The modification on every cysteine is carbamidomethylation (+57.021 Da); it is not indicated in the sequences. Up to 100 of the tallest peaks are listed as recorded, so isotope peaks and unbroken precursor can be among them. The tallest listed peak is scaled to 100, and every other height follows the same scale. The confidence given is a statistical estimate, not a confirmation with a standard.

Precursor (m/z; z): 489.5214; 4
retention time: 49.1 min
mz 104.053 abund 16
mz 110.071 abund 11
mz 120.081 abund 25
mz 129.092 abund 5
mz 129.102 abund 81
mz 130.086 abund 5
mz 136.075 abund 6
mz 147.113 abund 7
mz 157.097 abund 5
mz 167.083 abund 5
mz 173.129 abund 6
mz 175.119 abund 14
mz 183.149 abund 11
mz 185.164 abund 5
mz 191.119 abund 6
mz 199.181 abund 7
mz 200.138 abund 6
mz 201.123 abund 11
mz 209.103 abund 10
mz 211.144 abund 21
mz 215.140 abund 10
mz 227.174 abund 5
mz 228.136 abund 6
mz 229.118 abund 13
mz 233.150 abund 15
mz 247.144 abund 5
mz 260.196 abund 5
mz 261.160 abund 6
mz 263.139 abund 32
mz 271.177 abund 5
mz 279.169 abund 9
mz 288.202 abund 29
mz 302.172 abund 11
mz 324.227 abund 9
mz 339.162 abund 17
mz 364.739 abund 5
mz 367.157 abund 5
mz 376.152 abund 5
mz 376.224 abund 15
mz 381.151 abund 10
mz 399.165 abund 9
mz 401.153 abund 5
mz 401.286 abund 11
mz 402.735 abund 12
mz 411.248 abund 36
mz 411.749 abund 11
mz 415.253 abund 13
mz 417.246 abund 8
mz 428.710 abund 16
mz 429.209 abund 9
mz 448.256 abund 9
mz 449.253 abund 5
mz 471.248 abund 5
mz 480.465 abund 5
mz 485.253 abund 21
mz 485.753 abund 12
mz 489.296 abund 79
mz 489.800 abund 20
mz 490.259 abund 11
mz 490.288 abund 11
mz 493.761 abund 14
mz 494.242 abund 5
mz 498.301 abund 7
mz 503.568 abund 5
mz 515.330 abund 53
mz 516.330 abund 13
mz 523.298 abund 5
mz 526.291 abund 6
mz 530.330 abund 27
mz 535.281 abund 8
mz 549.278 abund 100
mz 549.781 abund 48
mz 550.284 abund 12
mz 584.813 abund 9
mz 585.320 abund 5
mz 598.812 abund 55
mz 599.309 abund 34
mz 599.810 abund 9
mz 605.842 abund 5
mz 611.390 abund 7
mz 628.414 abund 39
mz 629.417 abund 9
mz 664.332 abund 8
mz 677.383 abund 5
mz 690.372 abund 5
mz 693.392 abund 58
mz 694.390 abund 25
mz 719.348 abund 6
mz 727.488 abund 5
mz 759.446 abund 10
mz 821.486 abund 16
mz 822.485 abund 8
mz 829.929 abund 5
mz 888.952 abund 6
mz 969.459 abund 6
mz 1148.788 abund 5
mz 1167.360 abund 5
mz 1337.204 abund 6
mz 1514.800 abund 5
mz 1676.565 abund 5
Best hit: HAGDLPQHLQVMINLLR - very strong, 99%
Modifications: none | Formula: C86H143N27O23S | Error: -0.3 ppm | Matched intensity: 40% | Bonds covered: 13 of 16 | Measured neutral mass: 1954.056 Da
Ion assignments: 549.278 [b10^2] | 598.812 [b11^2] | 515.330 [y4] | 549.781 [b10^2 M+1] | 628.414 [y5] | 599.309 [b11^2 M+1] | 288.202 [y2] | 485.253 [b9^2] | 104.053 [imm(M)] | 428.710 [b8^2] | 175.119 [y1] | 516.330 [y4 M+1] | 550.284 [b10^2 M+2] | 485.753 [b9^2 M+1] | 401.286 [y3] | 110.071 [imm(H)] | 209.103 [b2] | 381.151 [b4] | 759.446 [y6] | 629.417 [y5 M+1] | 429.209 [b8^2 M+1] | 599.810 [b11^2 M+2] | 664.332 [b12^2] | 498.301 [y4-17] | 611.390 [y5-17] | 719.348 [b7] | 271.177 [y2-17] | 494.242 [b5]

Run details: The sample: run type: standard. The fragmentation method was HCD. Source: synthetic peptides.